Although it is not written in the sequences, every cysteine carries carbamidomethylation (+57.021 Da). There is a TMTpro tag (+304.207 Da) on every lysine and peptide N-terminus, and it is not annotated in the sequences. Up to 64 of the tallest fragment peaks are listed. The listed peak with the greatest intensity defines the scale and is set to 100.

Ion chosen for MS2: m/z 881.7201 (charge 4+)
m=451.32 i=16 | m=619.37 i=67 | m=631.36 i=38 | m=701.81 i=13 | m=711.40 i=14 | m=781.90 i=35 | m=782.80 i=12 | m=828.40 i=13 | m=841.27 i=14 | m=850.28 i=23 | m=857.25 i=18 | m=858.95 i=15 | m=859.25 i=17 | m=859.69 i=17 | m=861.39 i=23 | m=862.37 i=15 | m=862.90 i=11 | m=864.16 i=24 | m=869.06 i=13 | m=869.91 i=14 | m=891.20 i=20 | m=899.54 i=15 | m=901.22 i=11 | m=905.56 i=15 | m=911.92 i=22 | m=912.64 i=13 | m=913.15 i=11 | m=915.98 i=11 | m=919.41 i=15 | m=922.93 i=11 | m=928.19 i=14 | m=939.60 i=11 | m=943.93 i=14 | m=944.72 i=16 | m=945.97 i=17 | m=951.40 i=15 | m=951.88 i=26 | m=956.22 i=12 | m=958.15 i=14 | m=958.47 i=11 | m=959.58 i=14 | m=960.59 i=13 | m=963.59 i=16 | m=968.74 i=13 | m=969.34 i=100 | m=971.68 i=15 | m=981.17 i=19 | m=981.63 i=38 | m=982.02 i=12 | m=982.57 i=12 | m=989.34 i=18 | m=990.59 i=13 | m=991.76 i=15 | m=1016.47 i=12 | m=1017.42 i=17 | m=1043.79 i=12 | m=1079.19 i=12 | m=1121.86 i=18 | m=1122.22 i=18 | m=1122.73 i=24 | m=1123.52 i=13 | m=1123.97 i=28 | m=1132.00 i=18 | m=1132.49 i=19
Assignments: 451.32 (y1) | 619.37 (y3) | 631.36 (y6++) | 781.90 (b9++) | 951.88 (b12++ or y18+++) | 969.34 (b18+++) | 981.63 (y12++) | 1132.00 (b15++)
Proposed peptide: RPNCYLFFCPNEEACPLKPAK 99%
Bonds covered: 4 of 20 | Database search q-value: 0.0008 | Protein's organism: Macaca mulatta | Stretches of unproven order: R1-C9, P10-C15, P16-K18, P19-A20

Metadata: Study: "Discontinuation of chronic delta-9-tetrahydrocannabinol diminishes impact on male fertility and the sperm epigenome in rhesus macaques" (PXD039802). In terms of species, the sample is from Macaca mulatta. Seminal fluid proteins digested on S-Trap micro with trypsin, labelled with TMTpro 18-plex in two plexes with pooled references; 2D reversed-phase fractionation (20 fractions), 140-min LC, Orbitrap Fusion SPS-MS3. Sample conditions: run type: fraction series; material: seminal fluid; mixed conditions: pre-THC, moderate THC, heavy THC and post-discontinuation samples plus pooled reference. Digestion of the proteins employed trypsin. The mass spectrometer was Orbitrap Fusion. Fragment tolerance: 0.5 m/z.